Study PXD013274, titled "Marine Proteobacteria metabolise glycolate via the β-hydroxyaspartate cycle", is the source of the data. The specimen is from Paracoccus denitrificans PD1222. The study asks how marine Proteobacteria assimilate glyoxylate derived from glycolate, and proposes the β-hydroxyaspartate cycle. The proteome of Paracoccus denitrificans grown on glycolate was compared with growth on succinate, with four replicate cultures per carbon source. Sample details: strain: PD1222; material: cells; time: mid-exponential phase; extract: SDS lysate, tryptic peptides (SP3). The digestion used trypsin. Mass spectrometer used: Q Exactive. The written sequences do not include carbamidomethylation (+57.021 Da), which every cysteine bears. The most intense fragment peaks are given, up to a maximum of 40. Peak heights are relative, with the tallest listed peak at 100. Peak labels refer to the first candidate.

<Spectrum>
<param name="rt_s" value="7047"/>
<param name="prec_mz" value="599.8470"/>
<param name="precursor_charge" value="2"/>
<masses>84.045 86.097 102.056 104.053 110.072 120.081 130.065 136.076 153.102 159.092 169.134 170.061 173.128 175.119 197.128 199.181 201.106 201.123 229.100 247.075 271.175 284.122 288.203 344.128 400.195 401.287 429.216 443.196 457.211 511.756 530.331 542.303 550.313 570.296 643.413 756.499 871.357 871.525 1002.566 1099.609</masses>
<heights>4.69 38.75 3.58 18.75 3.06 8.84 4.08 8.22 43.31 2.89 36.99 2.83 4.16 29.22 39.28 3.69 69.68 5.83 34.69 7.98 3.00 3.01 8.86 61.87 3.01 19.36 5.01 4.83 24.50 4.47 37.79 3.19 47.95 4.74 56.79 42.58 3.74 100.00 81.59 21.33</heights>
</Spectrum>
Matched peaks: y1 175.119; y2 288.203; y3 401.287; y4 530.331; y5 643.413; y6 756.499; y7 871.525; y8 1002.566; y9 1099.609; y9(2+) 550.313; b2 197.128; b4 443.196; y2-NH3 271.175; a2 169.134; internal PM-CO 201.106; internal PM 229.100; internal MD 247.075; internal PMD 344.128; internal PMDL 457.211; internal PMDLI 570.296; imm(E-H2O) 84.045; imm(L/I) 86.097; imm(E) 102.056; imm(M) 104.053
Matches:
1. VPMDLIELLR | very high
Error: +0.3 ppm
Matched intensity: 88%
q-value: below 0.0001
Taxon: Paracoccus denitrificans
Measured neutral mass: 1197.679 Da
Order not fixed by the main ion series: none